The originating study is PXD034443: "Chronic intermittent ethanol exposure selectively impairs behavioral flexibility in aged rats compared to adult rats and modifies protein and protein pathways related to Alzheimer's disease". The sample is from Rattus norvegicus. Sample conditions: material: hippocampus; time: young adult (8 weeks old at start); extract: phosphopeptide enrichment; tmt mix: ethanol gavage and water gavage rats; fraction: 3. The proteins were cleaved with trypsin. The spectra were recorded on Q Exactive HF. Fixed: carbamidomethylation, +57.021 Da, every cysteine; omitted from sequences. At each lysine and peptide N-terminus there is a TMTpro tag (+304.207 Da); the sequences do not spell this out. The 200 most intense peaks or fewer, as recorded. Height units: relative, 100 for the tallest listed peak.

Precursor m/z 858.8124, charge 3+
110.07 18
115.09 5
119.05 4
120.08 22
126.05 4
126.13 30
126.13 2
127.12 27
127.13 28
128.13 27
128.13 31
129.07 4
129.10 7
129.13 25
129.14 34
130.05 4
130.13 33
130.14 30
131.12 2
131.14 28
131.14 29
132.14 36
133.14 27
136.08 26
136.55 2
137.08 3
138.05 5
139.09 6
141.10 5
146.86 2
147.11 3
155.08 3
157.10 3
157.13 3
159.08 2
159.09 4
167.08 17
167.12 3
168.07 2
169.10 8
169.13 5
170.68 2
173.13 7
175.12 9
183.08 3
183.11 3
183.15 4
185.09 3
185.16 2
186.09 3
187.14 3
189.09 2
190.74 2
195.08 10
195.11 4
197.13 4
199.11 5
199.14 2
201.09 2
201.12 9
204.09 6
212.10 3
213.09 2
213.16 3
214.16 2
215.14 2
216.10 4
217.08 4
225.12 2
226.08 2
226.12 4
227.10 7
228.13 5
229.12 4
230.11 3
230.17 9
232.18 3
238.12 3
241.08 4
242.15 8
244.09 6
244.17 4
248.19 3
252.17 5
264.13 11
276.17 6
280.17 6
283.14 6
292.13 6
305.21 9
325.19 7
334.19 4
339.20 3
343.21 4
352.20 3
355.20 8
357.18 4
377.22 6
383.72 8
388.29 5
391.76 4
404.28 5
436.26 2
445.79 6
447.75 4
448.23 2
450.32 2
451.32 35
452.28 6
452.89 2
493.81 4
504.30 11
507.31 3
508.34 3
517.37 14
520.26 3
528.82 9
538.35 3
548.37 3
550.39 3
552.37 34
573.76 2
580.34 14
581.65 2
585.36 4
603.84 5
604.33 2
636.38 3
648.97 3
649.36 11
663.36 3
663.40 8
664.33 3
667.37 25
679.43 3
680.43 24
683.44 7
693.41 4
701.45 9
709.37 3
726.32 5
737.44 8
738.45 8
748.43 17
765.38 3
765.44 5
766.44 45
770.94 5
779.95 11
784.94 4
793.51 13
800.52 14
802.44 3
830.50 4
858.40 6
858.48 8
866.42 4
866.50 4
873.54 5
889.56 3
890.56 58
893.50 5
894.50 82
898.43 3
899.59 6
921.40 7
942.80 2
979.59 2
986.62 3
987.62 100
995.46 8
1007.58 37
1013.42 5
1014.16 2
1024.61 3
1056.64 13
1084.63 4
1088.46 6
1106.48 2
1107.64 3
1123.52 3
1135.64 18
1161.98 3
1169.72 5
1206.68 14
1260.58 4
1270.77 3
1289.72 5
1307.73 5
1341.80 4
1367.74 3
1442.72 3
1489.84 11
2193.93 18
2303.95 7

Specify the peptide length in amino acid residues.
Residues: 17.

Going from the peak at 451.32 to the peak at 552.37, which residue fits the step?
The difference is 101.05, which corresponds to threonine (T), residue mass 101.05.

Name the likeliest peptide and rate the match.
FQSVQIQATLS[Phospho]PPLQTK (99%)

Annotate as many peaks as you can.
451.32 y1 | 552.37 y2 | 680.43 y3 | 793.51 y4 | 890.56 y5 | 445.79 y5++ | 987.62 y6 | 452.28 b1 | 580.34 b2 | 667.37 b3 | 766.44 b4 | 894.50 b5 | 1007.58 b6 | 1135.64 b7 | 1206.68 b8 | 1307.73 b9 | 663.40 y3-NH3 | 873.54 y5-NH3 | 1056.64 y7-H3PO4 | 528.82 y7-H3PO4++ | 1169.72 y8-H3PO4 | 585.36 y8-H3PO4++ | 1270.77 y9-H3PO4 | 1341.80 y10-H3PO4 | 649.36 b3-H2O | 748.43 b4-H2O | 1289.72 b9-H2O | 1489.84 b11-H3PO4 | 738.45 a4 | 866.50 a5 | 979.59 a6 | 1107.64 a7 | 167.12 internal PP-CO | 187.14 internal TL-CO | 195.11 internal PP | 197.13 internal TL-H2O | 212.10 internal QT-H2O | 214.16 internal QI-CO | 215.14 internal TL | 216.10 internal QS | 228.13 internal VQ | 230.11 internal QT | 242.15 internal QI | 339.20 internal PLQ | 436.26 internal PPLQ | 120.08 imm F | 305.21 whole tag | 126.13 tag reporter | 126.13 tag reporter | 127.12 tag reporter | 127.13 tag reporter | 128.13 tag reporter | 128.13 tag reporter | 129.13 tag reporter | 129.14 tag reporter | 130.13 tag reporter | 130.14 tag reporter | 131.14 tag reporter | 131.14 tag reporter | 132.14 tag reporter | 133.14 tag reporter

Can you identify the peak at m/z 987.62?
At m/z 987.62: y6, corresponding to the last 6 residues (PPLQTK), charge 1+.

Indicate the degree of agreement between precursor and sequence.
Theoretical m/z = 858.8111, thus error = +1.5 ppm.